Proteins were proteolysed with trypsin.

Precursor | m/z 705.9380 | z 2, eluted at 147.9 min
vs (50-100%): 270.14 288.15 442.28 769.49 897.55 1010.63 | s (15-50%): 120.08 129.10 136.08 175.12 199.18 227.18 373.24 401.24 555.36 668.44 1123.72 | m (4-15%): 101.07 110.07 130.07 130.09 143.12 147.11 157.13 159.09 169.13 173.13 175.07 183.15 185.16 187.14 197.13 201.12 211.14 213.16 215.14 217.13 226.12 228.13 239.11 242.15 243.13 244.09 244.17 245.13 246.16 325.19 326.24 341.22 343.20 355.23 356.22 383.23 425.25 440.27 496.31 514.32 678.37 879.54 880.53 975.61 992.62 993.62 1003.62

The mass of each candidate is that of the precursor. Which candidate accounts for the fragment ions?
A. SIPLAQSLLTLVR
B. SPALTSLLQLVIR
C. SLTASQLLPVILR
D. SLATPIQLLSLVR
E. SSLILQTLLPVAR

E, namely SSLILQTLLPVAR. Match counts for b and y ions: 2 for A, 1 for B, 3 for C, 2 for D and 13 for E.

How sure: firm, 99%
Peak labels:
imm. Q: 101.07
int PV-CO: 169.13
int SL-CO: 173.13
b2: 175.07
y1: 175.12
int LP-CO: 183.15
int TL-CO: 187.14
int PV: 197.13
int LI-CO: 199.18
int SL: 201.12
int LP: 211.14
int TL: 215.14
int LI: 227.18
int LQ: 242.15
y2: 246.16
b3-H2O: 270.14
b3: 288.15
int LQT-H2O: 325.19
int LQT: 343.20
int ILQ: 355.23
a4: 373.24
b4-H2O: 383.23
b4: 401.24
y4-NH3: 425.25
y8-H2O++: 440.27
y4: 442.28
b5-H2O: 496.31
b5: 514.32
y5: 555.36
y6: 668.44
y7: 769.49
y8-H2O: 879.54
y8-NH3: 880.53
y8: 897.55
y9-H2O: 992.62
y9-NH3: 993.62
y9: 1010.63
y10: 1123.72